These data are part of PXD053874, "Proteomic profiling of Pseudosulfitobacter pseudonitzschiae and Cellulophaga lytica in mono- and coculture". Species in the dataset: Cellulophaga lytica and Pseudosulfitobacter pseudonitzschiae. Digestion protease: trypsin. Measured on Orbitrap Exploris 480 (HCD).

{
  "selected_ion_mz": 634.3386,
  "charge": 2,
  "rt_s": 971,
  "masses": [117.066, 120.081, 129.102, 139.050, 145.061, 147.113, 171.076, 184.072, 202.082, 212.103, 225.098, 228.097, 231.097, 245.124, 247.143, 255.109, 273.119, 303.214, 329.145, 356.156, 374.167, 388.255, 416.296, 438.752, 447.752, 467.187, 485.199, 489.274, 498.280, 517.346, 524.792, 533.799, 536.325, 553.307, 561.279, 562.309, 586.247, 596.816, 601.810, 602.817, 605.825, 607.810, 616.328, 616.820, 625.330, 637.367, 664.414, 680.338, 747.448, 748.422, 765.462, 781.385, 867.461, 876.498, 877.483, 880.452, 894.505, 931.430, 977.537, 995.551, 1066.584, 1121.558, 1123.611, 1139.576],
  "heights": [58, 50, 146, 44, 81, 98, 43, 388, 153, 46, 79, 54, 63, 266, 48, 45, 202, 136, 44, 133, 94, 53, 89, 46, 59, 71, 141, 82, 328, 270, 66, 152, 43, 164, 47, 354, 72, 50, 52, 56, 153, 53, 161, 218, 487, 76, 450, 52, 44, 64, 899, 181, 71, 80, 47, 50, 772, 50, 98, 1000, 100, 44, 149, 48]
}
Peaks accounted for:
147.113  y1
303.214  y2
416.296  y3
517.346  y4
664.414  y5
765.462  y6
894.505  y7
447.752  y7++
995.551  y8
498.280  y8++
1066.584  y9
533.799  y9++
1123.611  y10
562.309  y10++
605.825  y11++
145.061  b2
202.082  b3
273.119  b4
374.167  b5
1121.558  b11
561.279  b11++
129.102  y1-H2O
747.448  y6-H2O
876.498  y7-H2O
877.483  y7-NH3
438.752  y7-H2O++
977.537  y8-H2O
489.274  y8-H2O++
524.792  y9-H2O++
553.307  y10-H2O++
596.816  y11-H2O++
184.072  b3-H2O
255.109  b4-H2O
356.156  b5-H2O
485.199  b6-H2O
586.247  b7-H2O
117.066  a2
245.124  a4
625.330  precursor-H2O++
231.097  int. TE
120.081  immonium F
Suggested sequence: GSGATETFTIRK
Certainty: 99%
PTMs: none; Calculated monoisotopic mass: 1266.6568 Da; Error: +4.6 ppm; Share of listed intensity explained: 83%; Backbone bonds with an ion: 11 of 11; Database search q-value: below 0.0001; From protein: Large ribosomal subunit protein bL19 (rplS, F0RFA7); Protein positions: 53-64; Neutral mass: 1266.663 Da; Residues whose order the peaks leave open: none